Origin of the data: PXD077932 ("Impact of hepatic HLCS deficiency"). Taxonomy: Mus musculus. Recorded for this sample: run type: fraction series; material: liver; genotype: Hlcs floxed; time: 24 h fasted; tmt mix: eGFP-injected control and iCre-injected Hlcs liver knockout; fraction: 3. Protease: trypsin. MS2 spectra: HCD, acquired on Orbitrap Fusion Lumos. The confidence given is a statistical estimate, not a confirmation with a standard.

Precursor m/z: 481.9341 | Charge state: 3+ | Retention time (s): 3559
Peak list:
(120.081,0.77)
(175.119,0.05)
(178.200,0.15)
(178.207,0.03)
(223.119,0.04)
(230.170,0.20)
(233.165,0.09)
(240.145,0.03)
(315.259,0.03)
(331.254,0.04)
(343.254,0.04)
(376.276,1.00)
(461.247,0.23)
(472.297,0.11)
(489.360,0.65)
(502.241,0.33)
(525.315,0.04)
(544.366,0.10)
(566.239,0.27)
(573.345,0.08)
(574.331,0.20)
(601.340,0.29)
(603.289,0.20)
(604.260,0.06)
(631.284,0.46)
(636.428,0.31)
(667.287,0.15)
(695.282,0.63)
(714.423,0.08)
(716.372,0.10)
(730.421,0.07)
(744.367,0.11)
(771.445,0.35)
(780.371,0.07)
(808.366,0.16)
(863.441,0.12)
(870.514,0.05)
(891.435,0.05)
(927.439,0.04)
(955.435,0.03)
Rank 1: M(ox)RFDEIFLK(tmt)
Reliability: 99%
Calculated monoisotopic mass: 1442.7795 Da
Precursor error: +0.7 ppm
Explained intensity: 67%
Organism: Mus musculus
Observed mass: 1442.780 Da
Order taken from the database: M1-D4
Fragment ions:
y1: 376.276
imm. F: 120.081
y2: 489.360
b5: 695.282
b5-CH4SO: 631.284
b4-CH4SO: 502.241
y3: 636.428
b4: 566.239
tag ion: 230.170
b6: 808.366
a5: 667.287
b6-CH4SO: 744.367
a6: 780.371
b7-CH4SO: 891.435
a7: 927.439
b2-CH4SO: 240.145
b7: 955.435